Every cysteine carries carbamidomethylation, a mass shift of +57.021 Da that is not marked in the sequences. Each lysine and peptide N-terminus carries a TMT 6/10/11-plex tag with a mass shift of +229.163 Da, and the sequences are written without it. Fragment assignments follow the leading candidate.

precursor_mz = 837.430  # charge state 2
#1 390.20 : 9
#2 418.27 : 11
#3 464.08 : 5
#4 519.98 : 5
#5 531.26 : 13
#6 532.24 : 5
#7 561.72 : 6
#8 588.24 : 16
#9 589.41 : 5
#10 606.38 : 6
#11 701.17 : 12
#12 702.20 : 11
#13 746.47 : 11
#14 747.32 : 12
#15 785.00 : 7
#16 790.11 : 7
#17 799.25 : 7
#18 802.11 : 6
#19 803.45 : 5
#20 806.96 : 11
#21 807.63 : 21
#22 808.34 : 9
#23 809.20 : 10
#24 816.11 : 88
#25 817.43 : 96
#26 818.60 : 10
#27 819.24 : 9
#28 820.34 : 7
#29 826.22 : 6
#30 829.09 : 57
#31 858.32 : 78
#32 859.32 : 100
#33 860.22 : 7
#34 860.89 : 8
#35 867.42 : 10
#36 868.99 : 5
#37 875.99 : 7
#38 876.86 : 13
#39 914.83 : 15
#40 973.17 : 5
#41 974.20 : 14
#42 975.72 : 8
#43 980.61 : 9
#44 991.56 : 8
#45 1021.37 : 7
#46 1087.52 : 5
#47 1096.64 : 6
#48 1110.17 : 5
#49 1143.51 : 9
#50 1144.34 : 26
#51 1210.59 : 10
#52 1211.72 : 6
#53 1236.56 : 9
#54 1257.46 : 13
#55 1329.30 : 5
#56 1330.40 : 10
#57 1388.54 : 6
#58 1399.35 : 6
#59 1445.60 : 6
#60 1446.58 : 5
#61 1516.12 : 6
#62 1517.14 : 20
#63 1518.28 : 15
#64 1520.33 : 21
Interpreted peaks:
m/z 390.20: a2
m/z 418.27: b2
m/z 531.26: b3
m/z 532.24: b3 iso1
m/z 588.24: b4
m/z 589.41: b4 iso1
m/z 701.17: b5
m/z 816.11: b6
m/z 858.32: y7
m/z 973.17: y8
m/z 1143.51: y10
Best match: GMLGIDGFTNYTR (prob. 90%)
Share of listed intensity explained: 26%
Bonds covered: 5 of 12
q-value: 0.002
Residues whose order the peaks leave open: G1-M2, G7-R13

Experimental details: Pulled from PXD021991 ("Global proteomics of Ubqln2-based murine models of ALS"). Organisms in this study: Homo sapiens and Mus musculus. Sample details: material: hippocampus; tmt channels: Ubqln2 knockout and wild type littermates mixed; method: TMT10-plex SPS-MS3, Orbitrap Fusion; fraction: 3. Peptides were produced with trypsin as the protease. Which fragmentation method? CID. Fragments were measured at unit resolution, so match them within 0.5 m/z.